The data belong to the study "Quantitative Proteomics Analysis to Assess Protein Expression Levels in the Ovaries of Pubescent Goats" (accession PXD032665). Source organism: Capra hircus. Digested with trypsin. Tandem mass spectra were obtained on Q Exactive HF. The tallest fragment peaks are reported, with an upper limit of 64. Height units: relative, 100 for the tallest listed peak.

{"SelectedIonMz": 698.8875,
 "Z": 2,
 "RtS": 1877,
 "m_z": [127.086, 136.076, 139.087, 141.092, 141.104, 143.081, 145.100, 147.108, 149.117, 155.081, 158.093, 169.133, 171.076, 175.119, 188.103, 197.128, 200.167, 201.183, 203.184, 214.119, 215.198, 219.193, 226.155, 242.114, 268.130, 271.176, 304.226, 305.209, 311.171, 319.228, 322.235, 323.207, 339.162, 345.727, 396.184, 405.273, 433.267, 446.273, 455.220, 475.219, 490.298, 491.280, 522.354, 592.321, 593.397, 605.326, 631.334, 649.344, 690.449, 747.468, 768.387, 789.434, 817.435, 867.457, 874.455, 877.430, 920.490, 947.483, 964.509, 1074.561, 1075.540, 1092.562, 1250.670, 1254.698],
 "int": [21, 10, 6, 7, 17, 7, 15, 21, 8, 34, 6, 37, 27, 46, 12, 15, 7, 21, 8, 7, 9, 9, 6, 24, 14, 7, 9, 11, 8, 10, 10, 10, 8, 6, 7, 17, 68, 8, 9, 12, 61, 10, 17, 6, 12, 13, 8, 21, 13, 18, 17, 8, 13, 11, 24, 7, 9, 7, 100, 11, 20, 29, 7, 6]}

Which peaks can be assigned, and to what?
  175.119 y1
  490.298 y4
  605.326 y5
  768.387 y6
  867.457 y7
  964.509 y8
  433.267 b1
  158.093 y1-NH3
  271.176 y2-NH3
  947.483 y8-NH3
  405.273 a1
  475.219 internal PVYD
  136.076 immonium Y

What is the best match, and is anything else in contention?
[iTRAQ8plex]-QPVYDTTIR, probability 99%

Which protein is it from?
Microtubule actin crosslinking factor 1 (A0A8C2SJQ8), residues 6573 to 6581 (not unique: other genes encoding it, 10).

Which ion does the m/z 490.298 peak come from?
mz=490.298; ion=y4; description=the last 4 residues (TTIR), charge 1+

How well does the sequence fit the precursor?
Theory gives m/z 698.8905; the error is then -4.3 ppm.